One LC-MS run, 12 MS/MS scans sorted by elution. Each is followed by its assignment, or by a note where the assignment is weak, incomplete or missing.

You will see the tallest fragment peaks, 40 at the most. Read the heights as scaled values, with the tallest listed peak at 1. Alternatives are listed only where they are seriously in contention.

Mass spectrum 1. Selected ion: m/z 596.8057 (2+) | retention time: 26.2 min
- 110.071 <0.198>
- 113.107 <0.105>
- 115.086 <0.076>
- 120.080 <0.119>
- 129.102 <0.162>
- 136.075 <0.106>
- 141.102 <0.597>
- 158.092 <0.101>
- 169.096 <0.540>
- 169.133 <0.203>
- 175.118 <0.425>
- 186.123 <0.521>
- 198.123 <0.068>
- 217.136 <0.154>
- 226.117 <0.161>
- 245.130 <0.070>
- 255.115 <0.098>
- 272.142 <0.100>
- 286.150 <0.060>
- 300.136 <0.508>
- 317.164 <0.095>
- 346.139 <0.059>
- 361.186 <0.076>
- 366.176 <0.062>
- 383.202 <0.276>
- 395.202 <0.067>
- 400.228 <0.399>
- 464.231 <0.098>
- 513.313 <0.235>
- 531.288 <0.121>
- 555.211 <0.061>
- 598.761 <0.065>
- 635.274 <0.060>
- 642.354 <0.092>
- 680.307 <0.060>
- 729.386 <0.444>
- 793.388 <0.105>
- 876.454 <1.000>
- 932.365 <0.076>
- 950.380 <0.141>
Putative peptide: MK[Carbamidomethyl]FSEIPQR
Est. probability: 70%
Runners-up: something else (prob. 30%)
What each peak is: {"175.12": "y1+", "400.23": "y3+", "513.31": "y4+", "642.35": "y5+", "729.39": "y6+", "876.45": "y7+", "531.29": "y8++", "317.16": "b2+", "464.23": "b3+", "680.31": "b5+", "793.39": "b6+", "158.09": "y1-NH3+", "286.15": "y2-NH3+", "383.20": "y3-NH3+", "300.14": "b2-NH3+", "198.12": "int(PQ-CO)", "226.12": "int(PQ)", "120.08": "imm F"}

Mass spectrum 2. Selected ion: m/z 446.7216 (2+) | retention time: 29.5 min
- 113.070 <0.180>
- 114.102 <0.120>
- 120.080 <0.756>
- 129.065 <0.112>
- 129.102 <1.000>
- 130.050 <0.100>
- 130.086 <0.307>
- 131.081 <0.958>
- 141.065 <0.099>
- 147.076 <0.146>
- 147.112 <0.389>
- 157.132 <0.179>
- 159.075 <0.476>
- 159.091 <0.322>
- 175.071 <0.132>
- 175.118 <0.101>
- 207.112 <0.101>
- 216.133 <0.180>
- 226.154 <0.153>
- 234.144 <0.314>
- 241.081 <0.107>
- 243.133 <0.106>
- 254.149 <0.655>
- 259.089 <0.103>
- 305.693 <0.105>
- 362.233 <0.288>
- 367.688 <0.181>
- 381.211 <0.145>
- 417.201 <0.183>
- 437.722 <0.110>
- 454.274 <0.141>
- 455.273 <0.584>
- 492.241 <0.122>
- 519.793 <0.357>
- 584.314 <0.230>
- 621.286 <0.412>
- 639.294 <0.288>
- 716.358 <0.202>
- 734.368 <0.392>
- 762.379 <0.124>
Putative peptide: SALEE[Dehydrated]FSK
Est. probability: 75%
Runners-up: SALE[Dehydrated]EFSK (prob. 10%); something else (prob. 15%)
The doubt is over which residue is modified.
From protein: SWI/SNF complex subunit SMARCC2 (SMARCC2, Q8TAQ2)
Organism: Homo sapiens
What each peak is (top candidate): {"147.11": "y1+", "234.14": "y2+", "381.21": "y3+", "492.24": "y4+", "621.29": "y5+", "734.37": "y6+", "367.69": "y6++", "159.08": "b2+", "129.10": "y1-H2O+", "130.09": "y1-NH3+", "216.13": "y2-H2O+", "716.36": "y6-H2O+", "141.07": "b2-H2O+", "254.15": "b3-H2O+", "131.08": "a2+", "437.72": "parent-H2O++", "241.08": "int(EE[Dehydrated])", "243.13": "int(LE)", "120.08": "imm F"}

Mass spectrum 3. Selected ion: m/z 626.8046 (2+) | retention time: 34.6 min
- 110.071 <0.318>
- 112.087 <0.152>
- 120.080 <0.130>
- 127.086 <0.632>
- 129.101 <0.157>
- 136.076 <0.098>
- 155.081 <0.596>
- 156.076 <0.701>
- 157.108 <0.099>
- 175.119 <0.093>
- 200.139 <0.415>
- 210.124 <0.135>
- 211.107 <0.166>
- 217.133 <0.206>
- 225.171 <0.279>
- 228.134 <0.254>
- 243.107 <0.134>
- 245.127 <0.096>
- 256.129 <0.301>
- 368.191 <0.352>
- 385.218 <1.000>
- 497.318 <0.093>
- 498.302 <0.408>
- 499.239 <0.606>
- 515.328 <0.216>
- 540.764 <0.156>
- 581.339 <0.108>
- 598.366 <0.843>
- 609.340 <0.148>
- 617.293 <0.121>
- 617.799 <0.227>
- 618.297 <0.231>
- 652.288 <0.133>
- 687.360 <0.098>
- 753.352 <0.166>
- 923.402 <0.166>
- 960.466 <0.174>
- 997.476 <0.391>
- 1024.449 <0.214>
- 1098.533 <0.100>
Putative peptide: GPTPFNQNQLH
Est. probability: 55%
Runners-up: something else (prob. 45%)
What each peak is: {"156.08": "y1+", "753.35": "y6+", "997.48": "y8+", "499.24": "y8++", "1098.53": "y9+", "155.08": "b2+", "256.13": "b3+", "540.76": "y9-H2O++", "127.09": "a2+", "228.13": "a3+", "617.80": "parent-H2O++", "618.30": "parent-NH3++", "217.13": "int(PF-CO)", "243.11": "int(NQ)", "245.13": "int(PF)", "110.07": "imm H", "120.08": "imm F"}

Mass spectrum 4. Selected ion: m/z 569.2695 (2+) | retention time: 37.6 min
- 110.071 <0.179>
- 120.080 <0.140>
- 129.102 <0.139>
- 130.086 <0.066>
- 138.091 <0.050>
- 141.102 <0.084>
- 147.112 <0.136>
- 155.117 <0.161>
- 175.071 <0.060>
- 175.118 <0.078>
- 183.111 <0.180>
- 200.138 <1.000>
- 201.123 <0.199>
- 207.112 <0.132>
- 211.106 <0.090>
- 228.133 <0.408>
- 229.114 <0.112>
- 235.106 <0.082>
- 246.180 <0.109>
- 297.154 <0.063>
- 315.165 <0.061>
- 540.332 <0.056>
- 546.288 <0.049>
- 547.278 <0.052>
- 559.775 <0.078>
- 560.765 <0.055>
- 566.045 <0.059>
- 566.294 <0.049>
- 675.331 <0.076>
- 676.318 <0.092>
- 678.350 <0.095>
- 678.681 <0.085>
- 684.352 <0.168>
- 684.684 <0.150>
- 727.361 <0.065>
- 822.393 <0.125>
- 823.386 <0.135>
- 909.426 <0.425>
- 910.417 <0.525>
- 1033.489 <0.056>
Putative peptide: NLSFEEGN[Deamidated]VK
Est. probability: 80%
Runners-up: something else (prob. 20%)
What each peak is: {"147.11": "y1+", "246.18": "y2+", "547.28": "y5+", "676.32": "y6+", "823.39": "y7+", "910.42": "y8+", "228.13": "b2+", "315.17": "b3+", "129.10": "y1-H2O+", "130.09": "y1-NH3+", "211.11": "b2-NH3+", "297.15": "b3-H2O+", "200.14": "a2+", "560.77": "parent-NH3++", "183.11": "int(LS-H2O)", "201.12": "int(LS)", "207.11": "int(SF-CO)", "235.11": "int(SF)", "120.08": "imm F"}

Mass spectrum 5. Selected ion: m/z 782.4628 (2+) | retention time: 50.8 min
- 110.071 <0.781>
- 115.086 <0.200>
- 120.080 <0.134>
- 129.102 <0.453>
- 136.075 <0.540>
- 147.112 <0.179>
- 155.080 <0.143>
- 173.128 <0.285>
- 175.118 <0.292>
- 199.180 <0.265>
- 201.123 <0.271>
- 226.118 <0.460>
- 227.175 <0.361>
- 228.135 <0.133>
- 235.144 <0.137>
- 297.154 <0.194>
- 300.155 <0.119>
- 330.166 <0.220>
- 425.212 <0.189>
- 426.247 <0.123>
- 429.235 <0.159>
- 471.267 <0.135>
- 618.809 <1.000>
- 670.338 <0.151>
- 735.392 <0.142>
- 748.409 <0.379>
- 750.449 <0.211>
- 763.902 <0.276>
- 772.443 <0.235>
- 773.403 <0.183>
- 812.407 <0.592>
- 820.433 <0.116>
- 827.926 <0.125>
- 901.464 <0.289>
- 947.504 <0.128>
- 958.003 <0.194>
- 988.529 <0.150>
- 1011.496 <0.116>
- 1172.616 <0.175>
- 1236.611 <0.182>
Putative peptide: unassigned

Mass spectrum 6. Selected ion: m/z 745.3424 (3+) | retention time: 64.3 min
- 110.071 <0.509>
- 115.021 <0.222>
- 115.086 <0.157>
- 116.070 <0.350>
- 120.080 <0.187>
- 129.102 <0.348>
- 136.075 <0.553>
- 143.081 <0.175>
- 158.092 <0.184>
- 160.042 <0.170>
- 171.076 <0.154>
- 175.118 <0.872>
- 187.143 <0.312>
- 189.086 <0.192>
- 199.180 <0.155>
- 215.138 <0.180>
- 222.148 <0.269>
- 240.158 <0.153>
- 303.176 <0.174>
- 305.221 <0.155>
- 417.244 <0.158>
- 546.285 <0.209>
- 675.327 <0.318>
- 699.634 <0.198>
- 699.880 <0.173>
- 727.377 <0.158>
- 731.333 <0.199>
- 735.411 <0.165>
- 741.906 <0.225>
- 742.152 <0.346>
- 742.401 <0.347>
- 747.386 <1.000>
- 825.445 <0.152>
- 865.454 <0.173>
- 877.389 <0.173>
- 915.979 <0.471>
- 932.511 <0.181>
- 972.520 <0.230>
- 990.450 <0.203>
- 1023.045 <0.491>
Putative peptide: QQIESYPTD[Dehydrated]SILEDQSDQR
Est. probability: 10%
Runners-up: QQIESYPT[Dehydrated]DSILEDQSDQR (prob. 10%); QQIESYPTDS[Dehydrated]ILEDQSDQR (prob. 5%); QQIES[Dehydrated]YPTDSILEDQSDQR (prob. 5%); something else (prob. 70%)
The doubt is over which residue is modified.
What each peak is (top candidate): {"175.12": "y1+", "303.18": "y2+", "990.45": "y8+", "158.09": "y1-NH3+", "731.33": "b6-H2O+", "136.08": "imm Y"}

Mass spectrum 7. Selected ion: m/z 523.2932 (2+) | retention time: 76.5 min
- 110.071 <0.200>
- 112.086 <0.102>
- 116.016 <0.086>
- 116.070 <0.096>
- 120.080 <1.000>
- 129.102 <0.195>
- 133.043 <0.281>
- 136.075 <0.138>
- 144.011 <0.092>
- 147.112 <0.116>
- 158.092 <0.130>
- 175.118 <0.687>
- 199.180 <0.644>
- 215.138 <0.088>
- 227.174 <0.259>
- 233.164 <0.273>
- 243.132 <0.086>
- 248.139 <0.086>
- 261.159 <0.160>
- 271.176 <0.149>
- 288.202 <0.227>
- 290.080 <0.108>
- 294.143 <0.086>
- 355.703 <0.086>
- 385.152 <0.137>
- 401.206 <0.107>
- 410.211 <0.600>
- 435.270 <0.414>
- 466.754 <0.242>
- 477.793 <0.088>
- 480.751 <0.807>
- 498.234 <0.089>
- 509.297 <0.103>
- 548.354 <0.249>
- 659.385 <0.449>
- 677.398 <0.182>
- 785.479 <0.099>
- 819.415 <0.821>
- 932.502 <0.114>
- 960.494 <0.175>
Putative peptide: LLC[Carbamidomethyl]E[Dehydrated]LFIR
Est. probability: 90%
Runners-up: none close
Matched intensity: 71%
From protein: Protein polybromo-1 (PBRM1, Q86U86)
Organism: Homo sapiens
What each peak is: {"175.12": "y1+", "288.20": "y2+", "435.27": "y3+", "548.35": "y4+", "659.39": "y5+", "819.42": "y6+", "410.21": "y6++", "932.50": "y7+", "466.75": "y7++", "227.17": "b2+", "498.23": "b4+", "158.09": "y1-NH3+", "271.18": "y2-NH3+", "401.21": "y6-H2O++", "199.18": "a2+", "233.16": "int(LF-CO)", "261.16": "int(LF)", "385.15": "int(LC[Carbamidomethyl]E[Dehydrated])", "112.09": "imm R-NH3", "120.08": "imm F", "133.04": "imm C(cam)"}

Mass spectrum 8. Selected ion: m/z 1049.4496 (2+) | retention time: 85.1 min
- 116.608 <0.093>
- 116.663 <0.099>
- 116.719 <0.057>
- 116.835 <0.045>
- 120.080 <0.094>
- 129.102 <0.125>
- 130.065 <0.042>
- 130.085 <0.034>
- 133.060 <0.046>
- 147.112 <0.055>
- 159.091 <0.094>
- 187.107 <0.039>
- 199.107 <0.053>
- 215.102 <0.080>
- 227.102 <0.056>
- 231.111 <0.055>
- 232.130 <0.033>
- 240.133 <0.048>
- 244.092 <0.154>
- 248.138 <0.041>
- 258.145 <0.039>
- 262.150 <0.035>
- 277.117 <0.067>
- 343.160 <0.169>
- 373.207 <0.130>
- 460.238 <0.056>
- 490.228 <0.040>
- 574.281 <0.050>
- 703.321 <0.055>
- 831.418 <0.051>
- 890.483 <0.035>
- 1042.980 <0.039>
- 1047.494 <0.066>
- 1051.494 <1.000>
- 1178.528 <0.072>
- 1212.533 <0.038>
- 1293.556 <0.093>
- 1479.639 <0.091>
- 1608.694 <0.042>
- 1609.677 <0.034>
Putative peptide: VDQFEWDMSEKENSPEK
Est. probability: 99%
Runners-up: none close
Matched intensity: 40%
From protein: SWI/SNF-related matrix-associated actin-dependent regulator of chromatin subfamily B member 1 (SMARCB1, Q12824)
Organism: Homo sapiens
Cleavage: one end was not made by the enzyme
What each peak is: {"147.11": "y1+", "373.21": "y3+", "460.24": "y4+", "574.28": "y5+", "703.32": "y6+", "831.42": "y7+", "1047.49": "y9+", "1178.53": "y10+", "1293.56": "y11+", "1479.64": "y12+", "215.10": "b2+", "343.16": "b3+", "490.23": "b4+", "129.10": "y1-H2O+", "130.09": "y1-NH3+", "258.15": "y2-H2O+", "187.11": "a2+", "120.08": "imm F", "159.09": "imm W"}

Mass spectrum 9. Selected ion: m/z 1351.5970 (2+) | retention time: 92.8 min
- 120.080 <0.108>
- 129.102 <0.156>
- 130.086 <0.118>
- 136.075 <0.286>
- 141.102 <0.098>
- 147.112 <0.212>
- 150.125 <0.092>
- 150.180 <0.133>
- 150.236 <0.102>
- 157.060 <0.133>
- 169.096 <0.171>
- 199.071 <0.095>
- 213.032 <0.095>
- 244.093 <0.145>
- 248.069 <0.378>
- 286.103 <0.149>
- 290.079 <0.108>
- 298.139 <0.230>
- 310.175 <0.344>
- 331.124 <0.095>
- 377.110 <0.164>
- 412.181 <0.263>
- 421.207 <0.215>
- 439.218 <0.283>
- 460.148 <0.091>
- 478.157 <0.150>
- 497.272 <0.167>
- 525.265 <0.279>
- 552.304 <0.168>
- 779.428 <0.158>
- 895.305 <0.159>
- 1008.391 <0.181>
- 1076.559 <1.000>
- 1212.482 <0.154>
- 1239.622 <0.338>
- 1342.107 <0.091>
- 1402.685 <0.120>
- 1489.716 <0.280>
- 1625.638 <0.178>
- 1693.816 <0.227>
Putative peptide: SC[Carbamidomethyl]ETSSQDLGFSYYPAENLIEYK isolated at M+1
Est. probability: 99%
Runners-up: none close
Matched intensity: 87%
From protein: PHD finger protein 10 (PHF10, Q8WUB8)
Organism: Homo sapiens
What each peak is: {"147.11": "y1+", "310.18": "y2+", "439.22": "y3+", "552.30": "y4+", "779.43": "y6+", "1076.56": "y9+", "1239.62": "y10+", "1402.69": "y11+", "1489.72": "y12+", "1693.82": "y14+", "248.07": "b2+", "377.11": "b3+", "478.16": "b4+", "895.31": "b8+", "1008.39": "b9+", "1212.48": "b11+", "1625.64": "b14+", "129.10": "y1-H2O+", "130.09": "y1-NH3+", "421.21": "y3-H2O+", "460.15": "b4-H2O+", "141.10": "int(PA-CO)", "169.10": "int(PA)", "244.09": "int(QD)", "290.08": "int(C[Carbamidomethyl]E)", "298.14": "int(PAE)", "331.12": "int(SQD)", "412.18": "int(PAEN)", "525.27": "int(PAENL)", "120.08": "imm F", "136.08": "imm Y"}

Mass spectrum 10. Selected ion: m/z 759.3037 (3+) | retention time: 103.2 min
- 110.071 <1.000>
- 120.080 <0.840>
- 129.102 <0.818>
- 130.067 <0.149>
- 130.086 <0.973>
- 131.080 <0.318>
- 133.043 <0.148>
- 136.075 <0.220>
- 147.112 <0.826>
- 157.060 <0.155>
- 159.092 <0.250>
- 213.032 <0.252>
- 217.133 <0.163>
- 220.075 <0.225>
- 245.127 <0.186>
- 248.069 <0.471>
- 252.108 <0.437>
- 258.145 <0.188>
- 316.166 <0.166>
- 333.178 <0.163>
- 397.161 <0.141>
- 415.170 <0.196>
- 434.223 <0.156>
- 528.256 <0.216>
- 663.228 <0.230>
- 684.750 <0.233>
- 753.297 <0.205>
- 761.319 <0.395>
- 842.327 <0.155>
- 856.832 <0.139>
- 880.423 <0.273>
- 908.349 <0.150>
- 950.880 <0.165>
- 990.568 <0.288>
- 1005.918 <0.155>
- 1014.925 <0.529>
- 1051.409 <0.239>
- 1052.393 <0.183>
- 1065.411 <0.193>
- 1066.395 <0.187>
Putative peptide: SC[Carbamidomethyl]STFEQWFNAPFAMTGEK, carrying a calcium ion in place of two protons (+37.947 Da) at an undetermined site
Est. probability: 40%
Runners-up: something else (prob. 60%)
What each peak is: {"147.11": "y1+", "333.18": "y3+", "434.22": "y4+", "880.42": "y8+", "1014.93": "y17++", "248.07": "b2+", "129.10": "y1-H2O+", "130.09": "y1-NH3+", "258.15": "y2-H2O+", "130.07": "y2-NH3++", "1005.92": "y17-H2O++", "220.08": "a2+", "753.30": "parent-H2O+++", "217.13": "int(PF-CO)", "245.13": "int(PF)", "316.17": "int(APF)", "120.08": "imm F", "133.04": "imm C(cam)", "159.09": "imm W"}

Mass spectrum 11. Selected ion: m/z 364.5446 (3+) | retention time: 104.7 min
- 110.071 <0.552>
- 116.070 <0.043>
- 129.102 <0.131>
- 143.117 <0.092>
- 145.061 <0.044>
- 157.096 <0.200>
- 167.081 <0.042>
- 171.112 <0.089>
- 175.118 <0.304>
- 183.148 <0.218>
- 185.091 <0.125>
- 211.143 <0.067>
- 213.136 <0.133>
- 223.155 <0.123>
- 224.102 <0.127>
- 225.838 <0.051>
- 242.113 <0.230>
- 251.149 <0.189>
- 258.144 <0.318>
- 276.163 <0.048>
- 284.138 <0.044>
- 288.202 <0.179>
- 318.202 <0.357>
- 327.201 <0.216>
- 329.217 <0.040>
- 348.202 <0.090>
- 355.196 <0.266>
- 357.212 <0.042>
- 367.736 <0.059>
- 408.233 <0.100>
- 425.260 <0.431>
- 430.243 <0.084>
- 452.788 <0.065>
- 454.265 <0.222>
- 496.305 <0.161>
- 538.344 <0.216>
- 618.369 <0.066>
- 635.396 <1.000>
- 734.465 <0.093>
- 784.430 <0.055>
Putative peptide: PPIPEKPWK
Est. probability: 30%
Runners-up: something else (prob. 70%)
What each peak is: {"430.24": "y3+", "784.43": "y6+", "129.10": "y1-H2O+"}

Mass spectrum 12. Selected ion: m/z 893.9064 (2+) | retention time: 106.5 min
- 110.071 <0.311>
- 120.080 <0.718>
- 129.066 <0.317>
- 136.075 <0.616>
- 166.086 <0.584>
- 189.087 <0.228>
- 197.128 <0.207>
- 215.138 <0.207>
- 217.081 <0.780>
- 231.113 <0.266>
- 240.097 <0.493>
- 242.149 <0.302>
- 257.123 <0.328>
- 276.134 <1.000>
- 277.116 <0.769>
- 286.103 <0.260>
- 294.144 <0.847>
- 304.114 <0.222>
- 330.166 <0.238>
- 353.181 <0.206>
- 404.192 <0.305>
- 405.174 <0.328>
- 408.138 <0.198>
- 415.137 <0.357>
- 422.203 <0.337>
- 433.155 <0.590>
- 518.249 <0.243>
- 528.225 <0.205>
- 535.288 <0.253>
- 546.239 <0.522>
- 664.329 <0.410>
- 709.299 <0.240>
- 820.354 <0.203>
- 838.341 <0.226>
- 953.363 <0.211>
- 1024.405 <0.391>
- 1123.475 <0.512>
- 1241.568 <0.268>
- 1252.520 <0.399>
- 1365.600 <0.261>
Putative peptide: TDSEIYEDAVELQQF
Est. probability: 90%
Runners-up: none close
Matched intensity: 82%
From protein: Protein polybromo-1 (PBRM1, Q86U86)
Organism: Homo sapiens
Cleavage: one end was not made by the enzyme
What each peak is: {"166.09": "y1+", "294.14": "y2+", "422.20": "y3+", "535.29": "y4+", "664.33": "y5+", "1241.57": "y10+", "217.08": "b2+", "304.11": "b3+", "433.16": "b4+", "546.24": "b5+", "709.30": "b6+", "838.34": "b7+", "953.36": "b8+", "1024.41": "b9+", "1123.48": "b10+", "1252.52": "b11+", "1365.60": "b12+", "276.13": "y2-H2O+", "277.12": "y2-NH3+", "404.19": "y3-H2O+", "405.17": "y3-NH3+", "286.10": "b3-H2O+", "528.23": "b5-H2O+", "189.09": "a2+", "242.15": "int(LQ)", "257.12": "int(QQ)", "330.17": "int(SEI)", "408.14": "int(YED)", "120.08": "imm F", "136.08": "imm Y"}

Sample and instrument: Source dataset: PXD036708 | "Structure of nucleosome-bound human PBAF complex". Sample species: Homo sapiens. Proteolysis: trypsin. These are HCD spectra acquired on Q Exactive.